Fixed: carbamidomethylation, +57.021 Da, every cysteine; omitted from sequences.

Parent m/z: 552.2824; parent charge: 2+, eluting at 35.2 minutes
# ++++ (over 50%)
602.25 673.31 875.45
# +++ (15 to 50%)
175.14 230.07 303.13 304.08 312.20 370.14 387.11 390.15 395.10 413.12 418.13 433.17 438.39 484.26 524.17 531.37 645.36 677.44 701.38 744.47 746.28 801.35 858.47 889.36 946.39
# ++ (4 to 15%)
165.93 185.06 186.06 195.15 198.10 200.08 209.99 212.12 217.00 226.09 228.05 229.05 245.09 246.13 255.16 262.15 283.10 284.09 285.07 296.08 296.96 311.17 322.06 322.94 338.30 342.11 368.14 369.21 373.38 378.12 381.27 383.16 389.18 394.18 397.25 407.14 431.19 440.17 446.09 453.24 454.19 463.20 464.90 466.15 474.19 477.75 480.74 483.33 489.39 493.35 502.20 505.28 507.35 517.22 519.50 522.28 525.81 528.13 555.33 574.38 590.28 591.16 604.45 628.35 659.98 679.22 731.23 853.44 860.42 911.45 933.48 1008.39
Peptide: TGSGGAAALDGAR - 99%
PTMs: none
Molecular formula: C43H74N16O18
Monoisotopic mass: 1102.5367 Da
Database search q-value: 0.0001
Residues whose order the peaks leave open: T1-G4, D10-A12
Peaks accounted for: 175.14: y1 | 418.13: y4 | 531.37: y5 | 602.25: y6 | 673.31: y7 | 744.47: y8 | 801.35: y9 | 431.19: b6 | 502.20: b7 | 228.05: b3-H2O | 285.07: b4-H2O | 342.11: b5-H2O | 413.12: b6-H2O | 484.26: b7-H2O | 555.33: b8-H2O | 911.45: b12-H2O | 246.13: y2 or b3 | 303.13: y3 or b4 | 858.47: y10 or b11

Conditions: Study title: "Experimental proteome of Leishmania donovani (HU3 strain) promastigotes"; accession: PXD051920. The sample under study is from Leishmania donovani. Experimental condition: strain: HU3; material: promastigote cells; time: mid-logarithmic growth phase; medium: RPMI with 10% fetal bovine serum and hemin. The enzyme used for digestion was trypsin. Which instrument? LTQ Orbitrap Velos. MS2 resolution: low (0.5 m/z tolerance).